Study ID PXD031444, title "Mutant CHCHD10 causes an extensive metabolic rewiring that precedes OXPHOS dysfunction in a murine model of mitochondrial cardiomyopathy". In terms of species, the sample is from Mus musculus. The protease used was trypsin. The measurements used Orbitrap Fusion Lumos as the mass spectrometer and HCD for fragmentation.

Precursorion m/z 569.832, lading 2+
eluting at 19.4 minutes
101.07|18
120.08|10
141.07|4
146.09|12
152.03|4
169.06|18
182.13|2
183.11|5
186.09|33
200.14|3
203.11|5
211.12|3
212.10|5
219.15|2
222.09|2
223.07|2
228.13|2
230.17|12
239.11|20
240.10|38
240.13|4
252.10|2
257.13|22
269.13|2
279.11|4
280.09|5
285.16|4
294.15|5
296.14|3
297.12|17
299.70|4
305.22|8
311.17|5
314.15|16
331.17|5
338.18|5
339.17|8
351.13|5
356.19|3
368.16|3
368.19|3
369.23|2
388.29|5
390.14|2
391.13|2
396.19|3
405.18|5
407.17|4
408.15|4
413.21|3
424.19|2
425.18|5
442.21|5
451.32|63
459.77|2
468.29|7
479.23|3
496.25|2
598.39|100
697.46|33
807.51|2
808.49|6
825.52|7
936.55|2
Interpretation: GQQQVFK(tmtpro)
Certainty: secure, 99%
Also possible: nothing close
PTMs: a TMTpro tag on K7
Intensity explained: 63%
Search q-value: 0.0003
Peak annotations:
101.07|18 (immonium Q)
120.08|10 (immonium F)
141.07|4 (n/a)
146.09|12 (n/a)
152.03|4 (n/a)
169.06|18 (b2-NH3)
182.13|2 (n/a)
183.11|5 (n/a)
186.09|33 (b2)
200.14|3 (internal QV-CO)
203.11|5 (n/a)
211.12|3 (n/a)
212.10|5 (n/a)
219.15|2 (n/a)
222.09|2 (n/a)
223.07|2 (n/a)
228.13|2 (internal QV)
230.17|12 (n/a)
239.11|20 (n/a)
240.10|38 (n/a)
240.13|4 (n/a)
252.10|2 (n/a)
257.13|22 (internal QQ)
269.13|2 (n/a)
279.11|4 (n/a)
280.09|5 (n/a)
285.16|4 (n/a)
294.15|5 (n/a)
296.14|3 (b3-H2O)
297.12|17 (b3-NH3)
299.70|4 (n/a)
305.22|8 (whole tag)
311.17|5 (n/a)
314.15|16 (b3)
331.17|5 (n/a)
338.18|5 (n/a)
339.17|8 (n/a)
351.13|5 (n/a)
356.19|3 (internal QQV)
368.16|3 (n/a)
368.19|3 (n/a)
369.23|2 (n/a)
388.29|5 (n/a)
390.14|2 (n/a)
391.13|2 (n/a)
396.19|3 (n/a)
405.18|5 (n/a)
407.17|4 (n/a)
408.15|4 (n/a)
413.21|3 (n/a)
424.19|2 (b4-H2O)
425.18|5 (b4-NH3)
442.21|5 (b4)
451.32|63 (y1)
459.77|2 (n/a)
468.29|7 (n/a)
479.23|3 (n/a)
496.25|2 (n/a)
598.39|100 (y2)
697.46|33 (y3)
807.51|2 (y4-H2O)
808.49|6 (y4-NH3)
825.52|7 (y4)
936.55|2 (y5-NH3)